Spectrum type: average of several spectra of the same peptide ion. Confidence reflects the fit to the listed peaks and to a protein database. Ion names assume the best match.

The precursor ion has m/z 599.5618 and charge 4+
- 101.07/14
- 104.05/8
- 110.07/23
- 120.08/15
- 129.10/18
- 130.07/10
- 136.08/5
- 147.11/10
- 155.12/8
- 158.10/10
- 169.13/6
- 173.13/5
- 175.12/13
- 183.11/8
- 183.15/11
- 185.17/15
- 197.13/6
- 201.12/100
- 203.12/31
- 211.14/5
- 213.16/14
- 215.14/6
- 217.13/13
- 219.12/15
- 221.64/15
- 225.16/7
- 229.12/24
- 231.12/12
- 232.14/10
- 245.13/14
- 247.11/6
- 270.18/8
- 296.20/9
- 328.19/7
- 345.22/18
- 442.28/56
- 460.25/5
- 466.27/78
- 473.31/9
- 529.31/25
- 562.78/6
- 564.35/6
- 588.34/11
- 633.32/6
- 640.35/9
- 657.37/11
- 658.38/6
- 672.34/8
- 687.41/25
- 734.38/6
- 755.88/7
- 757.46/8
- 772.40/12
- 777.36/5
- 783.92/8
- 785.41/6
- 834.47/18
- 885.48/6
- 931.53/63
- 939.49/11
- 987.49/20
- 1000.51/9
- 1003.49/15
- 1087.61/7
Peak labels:
  201.12 a(2)
  442.28 y(4)
  529.31 y(5)
  229.12 b(2)
  110.07 Imm-H
  345.22 y(3)
  221.64 y(4)^2+
  120.08 Imm-F
  101.07 Imm-Q
  175.12 y(1)
  772.40 y(7)
  657.37 y(6)
  232.14 y(2)
  640.35 y(6)-NH3
  1000.51 y(9)
  755.88 b(13)^2+
  328.19 VID internal
  633.32 b(11)-NH3^2+
  658.38 y(6) 13C
  885.48 y(8)
Top hit: DIQGLEHFDKVIDIDQSPIGR
Confidence: 99%
Modifications: none
Formula: C105H167N29O35
Monoisotopic mass: 2394.2179 Da
Intensity explained: 40%
Cleavages seen: 10 of 20
Species: Escherichia coli

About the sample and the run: Species: Escherichia coli. Fragmented using HCD.